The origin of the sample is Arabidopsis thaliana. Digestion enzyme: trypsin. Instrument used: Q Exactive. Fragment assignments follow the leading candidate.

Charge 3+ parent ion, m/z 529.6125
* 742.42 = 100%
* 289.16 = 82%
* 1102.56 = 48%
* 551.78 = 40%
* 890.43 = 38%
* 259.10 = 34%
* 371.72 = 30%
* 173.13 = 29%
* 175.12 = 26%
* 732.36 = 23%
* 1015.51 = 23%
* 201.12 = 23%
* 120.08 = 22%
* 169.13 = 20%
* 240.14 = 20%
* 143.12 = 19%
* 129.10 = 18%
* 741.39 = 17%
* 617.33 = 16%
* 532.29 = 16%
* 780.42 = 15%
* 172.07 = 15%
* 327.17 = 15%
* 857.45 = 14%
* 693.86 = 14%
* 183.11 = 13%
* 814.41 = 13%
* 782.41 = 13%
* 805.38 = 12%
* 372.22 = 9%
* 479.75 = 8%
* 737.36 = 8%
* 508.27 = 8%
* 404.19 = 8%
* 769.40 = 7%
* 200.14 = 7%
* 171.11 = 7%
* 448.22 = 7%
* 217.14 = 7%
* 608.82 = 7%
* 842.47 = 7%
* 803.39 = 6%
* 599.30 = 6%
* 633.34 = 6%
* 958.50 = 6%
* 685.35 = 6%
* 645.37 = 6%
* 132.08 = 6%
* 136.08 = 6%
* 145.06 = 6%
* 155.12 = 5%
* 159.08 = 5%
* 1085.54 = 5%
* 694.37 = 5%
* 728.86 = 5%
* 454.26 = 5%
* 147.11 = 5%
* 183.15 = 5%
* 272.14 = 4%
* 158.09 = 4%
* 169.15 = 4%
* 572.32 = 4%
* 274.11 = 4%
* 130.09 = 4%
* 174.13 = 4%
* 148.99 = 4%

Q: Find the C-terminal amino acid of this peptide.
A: R = arginine.

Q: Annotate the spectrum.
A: 175.12 is y1 | 289.16 is y2 | 404.19 is y3 | 532.29 is y4 | 645.37 is y5 | 742.42 is y6 | 371.72 is y6(2+) | 857.45 is y7 | 958.50 is y8 | 479.75 is y8(2+) | 508.27 is y9(2+) | 1102.56 is y10 | 551.78 is y10(2+) | 693.86 is y13(2+) | 737.36 is y14(2+) | 201.12 is b2 | 158.09 is y1-NH3 | 272.14 is y2-NH3 | 1085.54 is y10-NH3 | 685.35 is y13-NH3(2+) | 728.86 is y14-NH3(2+) | 183.11 is b2-H2O | 240.14 is b3-H2O | 173.13 is a2 | 145.06 is internal-SG | 159.08 is internal-GT | 172.07 is internal-GN | 259.10 is internal-SGN | 274.11 is internal-GTD

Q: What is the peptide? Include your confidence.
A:
1. LSGNISGTDPLKDNR, high

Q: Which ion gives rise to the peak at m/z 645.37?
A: m/z 645.37 = y5; the last 5 residues (LKDNR), charge 1+.

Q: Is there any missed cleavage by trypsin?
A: 1, after K12.